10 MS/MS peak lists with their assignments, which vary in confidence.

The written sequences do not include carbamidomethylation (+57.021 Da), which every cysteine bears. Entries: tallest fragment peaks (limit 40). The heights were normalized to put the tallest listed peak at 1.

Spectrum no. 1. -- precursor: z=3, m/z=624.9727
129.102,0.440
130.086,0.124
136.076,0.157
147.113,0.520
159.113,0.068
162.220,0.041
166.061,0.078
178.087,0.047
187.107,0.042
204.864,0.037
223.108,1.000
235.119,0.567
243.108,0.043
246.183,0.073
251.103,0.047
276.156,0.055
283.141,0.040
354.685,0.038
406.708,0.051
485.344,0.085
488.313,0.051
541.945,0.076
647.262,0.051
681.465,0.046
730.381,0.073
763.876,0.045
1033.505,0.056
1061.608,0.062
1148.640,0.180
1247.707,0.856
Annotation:
* 147.113 = y1
* 276.156 = y2
* 730.381 = y6
* 1033.505 = y9
* 251.103 = b2
* 243.108 = b4^2+
* 129.102 = y1-18
* 130.086 = y1-17
* 223.108 = a2
* 235.119 = internal-PH
* 136.076 = Y immonium
Peptide call: SYPHQNIAMTHAFVEK [0.90]
Bond coverage: 6 of 15
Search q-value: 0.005
Source protein: Protein SirB1 N-terminal domain-containing protein (NVIE_002410, A0A060HMN0)

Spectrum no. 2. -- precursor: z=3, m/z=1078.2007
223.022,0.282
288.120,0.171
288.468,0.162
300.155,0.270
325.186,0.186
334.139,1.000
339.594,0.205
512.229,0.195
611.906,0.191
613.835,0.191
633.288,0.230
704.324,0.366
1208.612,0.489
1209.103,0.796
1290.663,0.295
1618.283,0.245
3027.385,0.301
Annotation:
* 1290.663 = y11
* 334.139 = b3
* 633.288 = b6
* 704.324 = b7
* 300.155 = internal-DAL
* 325.186 = internal-PLN
Peptide call: FADALDAIPLNLAENAGMDPIDTM(ox)TELRAK [0.55] or another sequence or form [0.45]

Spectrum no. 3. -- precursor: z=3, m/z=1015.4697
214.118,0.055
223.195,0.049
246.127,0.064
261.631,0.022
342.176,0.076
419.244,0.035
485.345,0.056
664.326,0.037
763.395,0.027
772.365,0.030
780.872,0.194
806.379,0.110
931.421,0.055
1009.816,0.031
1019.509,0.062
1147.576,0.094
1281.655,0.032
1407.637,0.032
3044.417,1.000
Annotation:
* 931.421 = y7
* 780.872 = y12^2+
* 214.118 = b2
* 342.176 = b3
* 772.365 = y12-17^2+
* 1407.637 = y24-17^2+
* 1009.816 = prec-17^3+
* 3044.417 = prec
Peptide call: NVQATDMGPNEVLDAMRRDESYVFMR [0.60] or another sequence or form [0.40]

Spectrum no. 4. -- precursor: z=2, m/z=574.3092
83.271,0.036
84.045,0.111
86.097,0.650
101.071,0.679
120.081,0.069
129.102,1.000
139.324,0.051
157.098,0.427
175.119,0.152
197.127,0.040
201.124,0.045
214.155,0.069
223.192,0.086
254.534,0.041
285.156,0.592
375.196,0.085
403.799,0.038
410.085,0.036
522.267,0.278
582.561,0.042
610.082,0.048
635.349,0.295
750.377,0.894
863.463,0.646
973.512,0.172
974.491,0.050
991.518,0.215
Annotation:
* 175.119 = y1
* 375.196 = y3
* 522.267 = y4
* 635.349 = y5
* 750.377 = y6
* 863.463 = y7
* 991.518 = y8
* 157.098 = b2
* 285.156 = b3
* 973.512 = b9
* 974.491 = y8-17
* 129.102 = a2
* 84.045 = E-18 immonium
* 86.097 = L/I immonium
* 101.071 = Q immonium
* 120.081 = F immonium
Peptide call: GVQIDLFAER [0.99]
Bond coverage: 7 of 9
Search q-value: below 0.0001
Source protein: Putative pyruvate dehydrogenase/ pyruvate oxidase (pox, A0A060HL06)

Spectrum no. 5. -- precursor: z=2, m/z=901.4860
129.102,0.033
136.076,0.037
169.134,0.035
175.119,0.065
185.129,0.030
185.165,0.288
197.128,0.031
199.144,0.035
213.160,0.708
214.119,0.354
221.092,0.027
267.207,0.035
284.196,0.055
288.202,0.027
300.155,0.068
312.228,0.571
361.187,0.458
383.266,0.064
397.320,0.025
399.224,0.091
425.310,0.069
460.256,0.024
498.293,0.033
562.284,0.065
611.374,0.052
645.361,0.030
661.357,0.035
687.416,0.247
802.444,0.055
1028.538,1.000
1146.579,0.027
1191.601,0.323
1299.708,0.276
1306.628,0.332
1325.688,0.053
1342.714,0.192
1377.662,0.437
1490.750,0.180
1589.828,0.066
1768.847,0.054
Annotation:
* 175.119 = y1
* 288.202 = y2
* 687.416 = y6
* 802.444 = y7
* 1028.538 = y9
* 1191.601 = y10
* 1306.628 = y11
* 1377.662 = y12
* 1490.750 = y13
* 1589.828 = y14
* 213.160 = b2
* 312.228 = b3
* 425.310 = b4
* 611.374 = b6
* 185.165 = a2
* 397.320 = a4
* 185.129 = internal-IA
* 199.144 = internal-VV
* 284.196 = internal-VIA
* 300.155 = internal-IAD
* 383.266 = internal-VVIA
* 399.224 = internal-VIAD
* 136.076 = Y immonium
Peptide call: IVVIADYPEDGTQLLR [0.99]
Bond coverage: 10 of 15
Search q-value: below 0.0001
Source protein: Putative CMP/dCMP deaminase zinc-binding (NVIE_018420, A0A060HKT7)

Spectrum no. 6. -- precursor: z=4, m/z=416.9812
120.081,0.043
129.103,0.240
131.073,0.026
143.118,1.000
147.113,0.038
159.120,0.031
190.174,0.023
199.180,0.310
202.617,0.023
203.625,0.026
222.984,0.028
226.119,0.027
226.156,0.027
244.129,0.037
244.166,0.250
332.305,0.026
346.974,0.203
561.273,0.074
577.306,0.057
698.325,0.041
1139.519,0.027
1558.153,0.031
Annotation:
* 147.113 = y1
* 244.166 = y2
* 561.273 = y5
* 698.325 = y6
* 577.306 = y10^2+
* 129.103 = y1-18
* 226.156 = y2-18
* 143.118 = a2
* 244.129 = internal-DK
Peptide call: GIILDKEVVHGEMPK [0.90]
Bond coverage: 5 of 14
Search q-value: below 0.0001
Source protein: Archaeal thermosome subunit (ths2, A0A060HGQ0)

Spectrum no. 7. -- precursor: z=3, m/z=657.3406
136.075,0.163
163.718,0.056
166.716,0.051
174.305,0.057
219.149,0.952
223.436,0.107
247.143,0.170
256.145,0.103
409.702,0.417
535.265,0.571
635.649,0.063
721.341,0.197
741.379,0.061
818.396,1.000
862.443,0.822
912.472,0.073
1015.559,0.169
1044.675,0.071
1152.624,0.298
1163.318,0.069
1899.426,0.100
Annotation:
* 535.265 = y4
* 721.341 = y5
* 818.396 = y6
* 409.702 = y6^2+
* 741.379 = y11^2+
* 862.443 = y13^2+
* 247.143 = b2
* 1015.559 = b8
* 1152.624 = b9
* 219.149 = a2
Peptide call: FVEIIREQHPWCISR [0.90]
Bond coverage: 6 of 14
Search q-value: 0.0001
Source protein: Isoleucine--tRNA ligase (ileS, A0A060HNV1)

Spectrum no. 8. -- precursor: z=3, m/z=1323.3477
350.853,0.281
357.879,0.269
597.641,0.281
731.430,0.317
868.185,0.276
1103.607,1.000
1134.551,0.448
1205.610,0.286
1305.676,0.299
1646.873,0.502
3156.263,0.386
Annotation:
* 731.430 = y7
* 1103.607 = y10
* 1305.676 = y12
* 1646.873 = y15
* 1134.551 = b9
Peptide call: CLDIIREAYKNNNNYDLVLLDIAMPQFSGLDVLK [0.60] or another sequence or form [0.40]

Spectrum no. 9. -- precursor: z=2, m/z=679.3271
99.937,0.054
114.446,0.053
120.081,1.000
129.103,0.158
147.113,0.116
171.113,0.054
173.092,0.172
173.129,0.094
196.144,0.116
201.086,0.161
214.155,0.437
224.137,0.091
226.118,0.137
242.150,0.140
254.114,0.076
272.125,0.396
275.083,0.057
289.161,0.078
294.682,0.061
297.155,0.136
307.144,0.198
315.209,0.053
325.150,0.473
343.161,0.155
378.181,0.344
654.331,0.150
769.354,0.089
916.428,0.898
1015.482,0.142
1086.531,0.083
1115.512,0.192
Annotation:
* 147.113 = y1
* 307.144 = y2
* 378.181 = y3
* 654.331 = y5
* 769.354 = y6
* 916.428 = y7
* 1015.482 = y8
* 1086.531 = y9
* 201.086 = b2
* 272.125 = b3
* 343.161 = b4
* 129.103 = y1-18
* 254.114 = b3-18
* 325.150 = b4-18
* 173.092 = a2
* 171.113 = internal-AV
* 242.150 = internal-AAV
* 120.081 = F immonium
Peptide call: EAAAVFDYLACK [0.99]
Bond coverage: 9 of 11
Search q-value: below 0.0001
Source protein: Uncharacterized protein (NVIE_023130, A0A060HTZ4)

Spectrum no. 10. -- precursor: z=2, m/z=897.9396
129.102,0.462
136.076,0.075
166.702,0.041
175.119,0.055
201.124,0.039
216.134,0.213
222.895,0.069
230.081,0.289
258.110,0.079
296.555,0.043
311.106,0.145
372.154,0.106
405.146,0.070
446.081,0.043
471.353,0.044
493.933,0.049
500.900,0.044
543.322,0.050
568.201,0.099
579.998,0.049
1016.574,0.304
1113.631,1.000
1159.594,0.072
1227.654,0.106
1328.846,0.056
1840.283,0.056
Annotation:
* 1016.574 = y9
* 1113.631 = y10
* 1227.654 = y11
* 311.106 = b2
* 568.201 = b4
* 129.102 = y1-18
* 258.110 = internal-QE
* 405.146 = internal-M(ox)QE
* 136.076 = Y immonium
Peptide call: YM(ox)QENPPPTAYLNLK [0.90]
Bond coverage: 4 of 14
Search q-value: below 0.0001
Source protein: Uncharacterized aminotransferase OR putativesoluble hydrogenase, small subunit (NVIE_011960, A0A060HFQ8)

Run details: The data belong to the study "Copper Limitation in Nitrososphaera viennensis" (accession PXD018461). Organism of origin: Nitrososphaera viennensis EN76. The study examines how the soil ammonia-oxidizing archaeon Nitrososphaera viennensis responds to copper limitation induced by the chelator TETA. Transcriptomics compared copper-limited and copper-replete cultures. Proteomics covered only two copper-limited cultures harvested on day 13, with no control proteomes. The proteins were cleaved with trypsin. Mass spectrometer: Q Exactive Plus. These are deconvoluted peaks, so an ion of higher charge, the precursor included, can appear at its 1+ m/z.